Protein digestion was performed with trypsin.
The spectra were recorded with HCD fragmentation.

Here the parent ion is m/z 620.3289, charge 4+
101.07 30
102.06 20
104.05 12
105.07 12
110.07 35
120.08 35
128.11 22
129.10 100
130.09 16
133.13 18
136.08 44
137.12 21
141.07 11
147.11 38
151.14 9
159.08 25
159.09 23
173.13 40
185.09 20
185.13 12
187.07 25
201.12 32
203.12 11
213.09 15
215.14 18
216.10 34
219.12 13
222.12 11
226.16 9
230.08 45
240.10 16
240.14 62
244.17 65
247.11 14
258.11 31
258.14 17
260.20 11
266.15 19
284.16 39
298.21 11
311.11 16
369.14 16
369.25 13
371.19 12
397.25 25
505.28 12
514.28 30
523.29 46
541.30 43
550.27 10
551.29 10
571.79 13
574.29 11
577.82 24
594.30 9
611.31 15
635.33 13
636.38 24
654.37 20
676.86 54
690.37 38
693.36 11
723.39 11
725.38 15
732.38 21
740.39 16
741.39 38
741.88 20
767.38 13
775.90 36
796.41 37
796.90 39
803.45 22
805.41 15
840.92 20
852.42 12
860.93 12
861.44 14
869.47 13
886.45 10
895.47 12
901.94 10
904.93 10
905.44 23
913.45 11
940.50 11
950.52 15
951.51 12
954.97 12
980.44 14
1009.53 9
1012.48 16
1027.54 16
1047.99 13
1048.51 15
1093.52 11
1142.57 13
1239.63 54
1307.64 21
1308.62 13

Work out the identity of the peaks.
101.07 is immonium Q; 102.06 is a1; 110.07 is immonium H; 129.10 is y1-H2O; 130.09 is y1-NH3; 147.11 is y1; 222.12 is y4-NH3 2+; 240.14 is b2-H2O; 258.14 is b2; 260.20 is y2; 266.15 is PSV-H2O internal; 284.16 is PSV internal; 397.25 is PSVI internal; 514.28 is y9 2+; 523.29 is b5-H2O; 541.30 is b5; 550.27 is PDSHL internal; 571.79 is y10 2+; 611.31 is y11-H2O 2+; 636.38 is b6-H2O; 654.37 is b6; 676.86 is y12 2+; 690.37 is y6; 723.39 is b7-H2O; 732.38 is y13-H2O 2+; 741.39 is y13 2+; 796.41 is y14-H2O 2+; 796.90 is y14-NH3 2+; 803.45 is y7; 805.41 is y14 2+; 860.93 is y15-NH3 2+; 869.47 is b8; 886.45 is b16-NH3 2+; 940.50 is y8; 1009.53 is y9-H2O; 1027.54 is y9; 1142.57 is y10; 1239.63 is y11

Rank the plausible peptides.
EKPSVISQQELPDSHLTEEALK
Conf.: confident

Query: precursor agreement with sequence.
The m/z calculates to 620.3235, so the error is +8.7 ppm.

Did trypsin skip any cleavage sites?
None present.

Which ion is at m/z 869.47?
What appears at m/z 869.47 is b8, namely the first 8 residues (EKPSVISQ), charge 1+.